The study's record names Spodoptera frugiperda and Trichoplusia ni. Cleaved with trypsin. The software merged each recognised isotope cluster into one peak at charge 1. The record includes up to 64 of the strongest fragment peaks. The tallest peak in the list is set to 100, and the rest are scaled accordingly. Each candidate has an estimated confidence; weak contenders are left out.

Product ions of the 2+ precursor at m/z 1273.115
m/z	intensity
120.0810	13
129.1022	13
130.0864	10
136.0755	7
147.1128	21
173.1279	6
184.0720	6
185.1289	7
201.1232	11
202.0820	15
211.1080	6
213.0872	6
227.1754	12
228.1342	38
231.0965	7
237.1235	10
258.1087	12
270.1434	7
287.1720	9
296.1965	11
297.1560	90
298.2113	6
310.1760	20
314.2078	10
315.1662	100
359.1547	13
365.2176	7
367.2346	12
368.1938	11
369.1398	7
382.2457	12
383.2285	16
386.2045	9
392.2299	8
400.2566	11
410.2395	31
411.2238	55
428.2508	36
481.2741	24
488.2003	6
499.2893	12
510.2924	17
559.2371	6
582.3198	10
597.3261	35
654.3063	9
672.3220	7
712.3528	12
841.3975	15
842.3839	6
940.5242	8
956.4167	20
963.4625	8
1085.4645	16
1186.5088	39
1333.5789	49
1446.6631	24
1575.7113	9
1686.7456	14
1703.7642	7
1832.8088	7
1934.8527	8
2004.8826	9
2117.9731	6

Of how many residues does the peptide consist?
Residue count: 22.

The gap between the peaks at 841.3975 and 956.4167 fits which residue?
They sit 115.0192 apart, and that matches aspartate (D) (residue mass 115.0269).

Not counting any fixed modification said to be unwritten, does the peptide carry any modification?
No, none.

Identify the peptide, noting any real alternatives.
INSILATEQEIFTEDEDSVTYK
Confidence: 99%

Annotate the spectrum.
imm F 120.0810; y1-H2O 129.1022; y1-NH3 130.0864; imm Y 136.0755; y1 147.1128; int. SI-CO 173.1279; int. NS-H2O 184.0720; int. LA 185.1289; int. SI 201.1232; int. NS 202.0820; b2-NH3 211.1080; int. TE-H2O 213.0872; int. IL 227.1754; b2 228.1342; int. TE 231.0965; int. EQ 258.1087; a3 287.1720; int. SIL-H2O 296.1965; b3-H2O 297.1560; int. ILA 298.2113; y2 310.1760; int. SIL 314.2078; b3 315.1662; int. TEQ 359.1547; a4 400.2566; b4-H2O 410.2395; y3 411.2238; b4 428.2508; int. TEQE 488.2003; y4 510.2924; y5 597.3261; y6 712.3528; y7 841.3975; y8 956.4167; y9 1085.4645; y10 1186.5088; y11 1333.5789; y12 1446.6631; y13 1575.7113; y14-NH3 1686.7456; y14 1703.7642; y15 1832.8088; y17 2004.8826; y18 2117.9731

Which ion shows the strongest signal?
At m/z 315.1662: b3, corresponding to the first 3 residues (INS), charge 1+.

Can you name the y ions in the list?
y1, y2, y3, y4, y5, y6, y7, y8, y9, y10, y11, y12, y13, y14, y15, y17 and y18.

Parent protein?
TBC1 domain family member 9 isoform X1 (LOC118267222, A0A9R0D1P5, Spodoptera frugiperda), residues 113 to 134.